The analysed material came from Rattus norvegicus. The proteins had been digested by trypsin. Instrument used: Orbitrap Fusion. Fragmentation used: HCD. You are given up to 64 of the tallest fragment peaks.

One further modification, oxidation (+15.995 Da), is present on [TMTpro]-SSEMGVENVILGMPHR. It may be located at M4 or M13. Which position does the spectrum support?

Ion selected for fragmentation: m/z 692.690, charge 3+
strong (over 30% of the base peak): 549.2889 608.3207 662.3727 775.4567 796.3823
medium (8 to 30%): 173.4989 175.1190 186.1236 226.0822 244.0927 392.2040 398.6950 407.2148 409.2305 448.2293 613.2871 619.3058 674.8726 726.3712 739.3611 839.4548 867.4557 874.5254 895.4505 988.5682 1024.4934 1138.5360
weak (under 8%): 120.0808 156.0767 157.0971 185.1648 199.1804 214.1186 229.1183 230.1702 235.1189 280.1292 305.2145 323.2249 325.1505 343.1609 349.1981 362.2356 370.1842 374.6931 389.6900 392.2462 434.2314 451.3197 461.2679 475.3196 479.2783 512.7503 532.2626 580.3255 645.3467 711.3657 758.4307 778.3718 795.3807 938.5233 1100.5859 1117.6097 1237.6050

Placement on M13 fits y5 at 613.2871, b5 at 796.3823 and b6 at 895.4505; placement on M4 does not. Position of the modification: M13. Written out: [TMTpro]-SSEMGVENVILGM[Oxidation]PHR.

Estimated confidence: firm, 99%
Fragment matches: 175.1190 [y1], 409.2305 [y3], 613.2871 [y5], 726.3712 [y6], 839.4548 [y7], 938.5233 [y8], 392.2462 [b1], 479.2783 [b2], 608.3207 [b3], 739.3611 [b4], 796.3823 [b5], 895.4505 [b6], 1024.4934 [b7], 1138.5360 [b8], 1237.6050 [b9], 392.2040 [y3-NH3], 549.2889 [y5-CH4SO], 662.3727 [y6-CH4SO], 775.4567 [y7-CH4SO], 874.5254 [y8-CH4SO], 988.5682 [y9-CH4SO], 1117.6097 [y10-CH4SO], 461.2679 [b2-H2O], 778.3718 [b5-H2O], 580.3255 [a3], 711.3657 [a4], 867.4557 [a6], 157.0971 [int(GV)], 186.1236 [int(NV-CO)], 214.1186 [int(NV)], 226.0822 [int(EN-H2O)], 229.1183 [int(VE)], 235.1189 [int(PH)], 244.0927 [int(EN)], 325.1505 [int(VEN-H2O)], 343.1609 [int(VEN)], 305.2145 [whole tag]